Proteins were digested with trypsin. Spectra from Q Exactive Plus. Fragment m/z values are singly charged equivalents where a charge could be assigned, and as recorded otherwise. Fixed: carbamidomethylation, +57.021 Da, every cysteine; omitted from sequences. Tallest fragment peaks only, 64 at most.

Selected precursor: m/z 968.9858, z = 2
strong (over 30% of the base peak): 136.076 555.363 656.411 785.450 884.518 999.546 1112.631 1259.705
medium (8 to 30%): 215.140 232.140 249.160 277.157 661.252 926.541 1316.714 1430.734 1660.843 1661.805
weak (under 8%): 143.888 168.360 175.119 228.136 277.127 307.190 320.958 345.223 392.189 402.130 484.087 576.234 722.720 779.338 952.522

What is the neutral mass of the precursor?
It comes to 1935.957 Da, via (m/z − 1.00728) × 2.

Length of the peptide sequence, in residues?
Length: 17 residues.

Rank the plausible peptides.
YLDDNGFLDVETPILGR (secure, 99%)

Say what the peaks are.
136.076 is Imm-Y, 175.119 is y1, 232.140 is y2, 249.160 is a2, 277.157 is b2, 345.223 is y3, 392.189 is b3, 555.363 is y5, 656.411 is y6, 661.252 is b6-NH3, 785.450 is y7, 884.518 is y8, 999.546 is y9, 1112.631 is y10, 1259.705 is y11, 1316.714 is y12, 1660.843 is y15

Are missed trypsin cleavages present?
There are none.

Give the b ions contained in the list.
b2 and b3.

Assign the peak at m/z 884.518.
The ion y8 accounts for m/z 884.518: the last 8 residues (VETPILGR), charge 1+.